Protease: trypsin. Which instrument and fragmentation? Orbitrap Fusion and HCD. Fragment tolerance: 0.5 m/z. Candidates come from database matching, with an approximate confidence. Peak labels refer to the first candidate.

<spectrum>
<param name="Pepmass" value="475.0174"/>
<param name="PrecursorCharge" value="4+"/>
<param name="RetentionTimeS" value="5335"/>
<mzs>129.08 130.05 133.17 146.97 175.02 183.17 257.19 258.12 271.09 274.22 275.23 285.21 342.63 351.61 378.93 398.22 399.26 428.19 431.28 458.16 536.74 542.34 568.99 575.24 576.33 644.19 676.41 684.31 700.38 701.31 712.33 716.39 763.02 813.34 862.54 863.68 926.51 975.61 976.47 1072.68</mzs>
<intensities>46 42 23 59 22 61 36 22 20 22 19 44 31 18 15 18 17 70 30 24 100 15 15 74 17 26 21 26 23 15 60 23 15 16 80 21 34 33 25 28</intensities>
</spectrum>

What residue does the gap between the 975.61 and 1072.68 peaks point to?
A residue mass of 97.05, that of proline (P), matches the observed gap of 97.07.

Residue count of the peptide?
15 residues.

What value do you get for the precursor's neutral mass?
1896.040 Da = 4 × (m/z − 1.00728).

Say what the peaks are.
y1 +K 146.97, y7 862.54, y8 +L 975.61, y9 +P 1072.68, y9²⁺ 536.74, b3 +[+42.0106]-TFH 428.19, b4 +F 575.24, b5 +H 712.33, b12²⁺ 763.02, y1-H2O 129.08, a5 684.31, b4 isotope 576.33, y7 isotope 863.68, y8 isotope 976.47

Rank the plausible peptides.
[+42.0106]-TFHFHIPLAFRDLLK, high

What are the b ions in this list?
b3, b4, b5 and b12.

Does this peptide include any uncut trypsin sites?
Count: 1. Location: after R11.

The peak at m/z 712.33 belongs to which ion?
That peak, m/z 712.33, is b5: the first 5 residues (TFHFH), charge 1+.

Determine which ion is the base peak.
m/z 536.74 is identified as y9²⁺, representing the last 9 residues (PLAFRDLLK), charge 2+.